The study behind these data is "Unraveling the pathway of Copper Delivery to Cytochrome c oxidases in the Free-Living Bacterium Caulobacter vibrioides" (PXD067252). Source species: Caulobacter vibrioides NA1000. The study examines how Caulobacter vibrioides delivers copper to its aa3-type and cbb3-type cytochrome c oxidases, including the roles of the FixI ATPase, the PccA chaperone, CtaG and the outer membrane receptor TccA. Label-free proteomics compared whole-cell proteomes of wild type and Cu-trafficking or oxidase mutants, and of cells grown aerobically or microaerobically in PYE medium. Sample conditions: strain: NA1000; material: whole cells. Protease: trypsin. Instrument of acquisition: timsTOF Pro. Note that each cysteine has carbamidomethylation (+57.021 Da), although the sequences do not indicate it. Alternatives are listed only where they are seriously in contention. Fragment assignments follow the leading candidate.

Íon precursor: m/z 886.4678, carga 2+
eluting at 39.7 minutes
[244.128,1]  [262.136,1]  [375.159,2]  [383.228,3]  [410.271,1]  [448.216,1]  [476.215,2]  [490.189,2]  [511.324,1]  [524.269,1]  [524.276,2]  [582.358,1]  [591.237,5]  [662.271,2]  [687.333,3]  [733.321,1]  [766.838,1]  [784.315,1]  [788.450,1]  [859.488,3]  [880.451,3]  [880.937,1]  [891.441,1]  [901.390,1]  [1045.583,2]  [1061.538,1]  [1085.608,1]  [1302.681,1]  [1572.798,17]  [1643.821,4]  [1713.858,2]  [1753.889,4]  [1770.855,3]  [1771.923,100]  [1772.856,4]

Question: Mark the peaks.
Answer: {"1771.923": "prec", "1572.798": "y13", "1643.821": "y14", "687.333": "y5", "262.136": "y2", "1061.538": "y8", "244.128": "y2-H2O", "582.358": "b6", "410.271": "b4", "524.269": "y4", "511.324": "b5", "1085.608": "b10"}

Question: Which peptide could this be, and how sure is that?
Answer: KAPITAENFLYYVDK
Probability correct: 99%